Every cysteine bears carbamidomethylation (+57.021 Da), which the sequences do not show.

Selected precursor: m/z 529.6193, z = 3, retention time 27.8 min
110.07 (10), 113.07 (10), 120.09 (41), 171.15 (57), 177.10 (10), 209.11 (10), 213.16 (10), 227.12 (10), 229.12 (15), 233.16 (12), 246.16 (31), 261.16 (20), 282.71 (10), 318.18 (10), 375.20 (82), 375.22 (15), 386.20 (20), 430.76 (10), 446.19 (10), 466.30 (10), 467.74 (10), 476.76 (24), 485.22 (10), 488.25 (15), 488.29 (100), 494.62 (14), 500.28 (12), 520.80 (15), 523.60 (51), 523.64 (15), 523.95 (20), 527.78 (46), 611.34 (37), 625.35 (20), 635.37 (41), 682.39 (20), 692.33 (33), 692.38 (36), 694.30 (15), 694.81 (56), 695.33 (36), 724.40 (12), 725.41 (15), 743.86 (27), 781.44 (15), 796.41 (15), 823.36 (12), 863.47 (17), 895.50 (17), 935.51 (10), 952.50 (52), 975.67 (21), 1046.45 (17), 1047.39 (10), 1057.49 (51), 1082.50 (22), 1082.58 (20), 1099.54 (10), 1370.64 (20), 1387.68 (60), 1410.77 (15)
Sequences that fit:
* LFGHGLVGNGFIEAR, probability 0.99
Elemental formula: C73H111N21O19; Calculated mass: 1585.8365 Da; Precursor error: -0.3 ppm; Share of listed intensity explained: 43%; Bond coverage: 10 of 14; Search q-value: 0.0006; Neutral mass: 1585.836 Da; Residues whose order the peaks leave open: L1-F2, H4-L6, A14-R15
Assignments:
y2+ 246.16
y3+ 375.20
y4+ 488.29
y5+ 635.37
y6+ 692.38
y8+ 863.47
b2+ 261.16
b3+ 318.18
b6+ 625.35
b7+ 724.40
b8+ 781.44
b9+ 895.50
b10+ 952.50
b10++ 476.76
b11+ 1099.54
b10-NH3+ 935.51
b10-H2O++ 467.74
b11-NH3+ 1082.50
a2+ 233.16
precursor-H2O+++ 523.60
precursor-NH3+++ 523.95
int(LV) 213.16
H immonium 110.07

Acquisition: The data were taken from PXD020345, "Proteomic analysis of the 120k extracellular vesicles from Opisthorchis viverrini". The sample is from Opisthorchis viverrini. The study characterises the proteome of purified 120k extracellular vesicles secreted by adult Opisthorchis viverrini liver flukes. The vesicles were split by sequential extraction into surface peptides released by trypsin shaving, intravesicular cargo proteins and membrane proteins. Cargo and membrane proteins were each run on a gel and cut into five slices. Experimental condition: material: 120k extracellular vesicles from adult worm excretory/secretory products; medium: RPMI 1640 with 1% glucose; extract: intravesicular cargo proteins (sonication release); fraction: gel slice 4. The digesting enzyme was trypsin. Instrument: TripleTOF 6600.